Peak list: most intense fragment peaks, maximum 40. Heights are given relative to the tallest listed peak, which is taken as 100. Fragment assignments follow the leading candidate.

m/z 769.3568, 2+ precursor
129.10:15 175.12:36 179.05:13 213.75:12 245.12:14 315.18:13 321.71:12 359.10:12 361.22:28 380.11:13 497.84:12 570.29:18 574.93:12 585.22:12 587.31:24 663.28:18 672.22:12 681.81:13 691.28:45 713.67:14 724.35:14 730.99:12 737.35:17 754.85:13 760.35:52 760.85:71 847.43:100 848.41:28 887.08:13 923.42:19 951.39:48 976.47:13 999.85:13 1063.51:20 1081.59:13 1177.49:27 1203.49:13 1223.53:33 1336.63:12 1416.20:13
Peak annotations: y1 +R = 175.12; y3 +VS = 361.22; y5 +PE = 587.31; y7 +PY = 847.43; y8 +E = 976.47; y9 +S = 1063.51; y10 +C(+57.02) = 1223.53; b3 +ASR = 315.18; b6 +C(+57.02)SE = 691.28; b8 +PY = 951.39; b10 +PE = 1177.49; y2-NH3 = 245.12; y5-NH3 = 570.29; y11-NH3++ = 681.81; parent-H2O++ = 760.35; parent-NH3++ = 760.85
Match: ASRC(+57.02)SEPYPEVSR (prob. 99%)
Mods: carbamidomethylation on C4
Chemical formula: C63H100N20O23S
Monoisotopic mass: 1536.6991 Da
Bonds covered: 7 of 12
Order not shown by the fragments: A1-R3, P7-Y8, P9-E10, V11-S12

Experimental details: Conditions of this sample: run type: standard. Peptides were fragmented with HCD. The sample consists of synthetic peptides.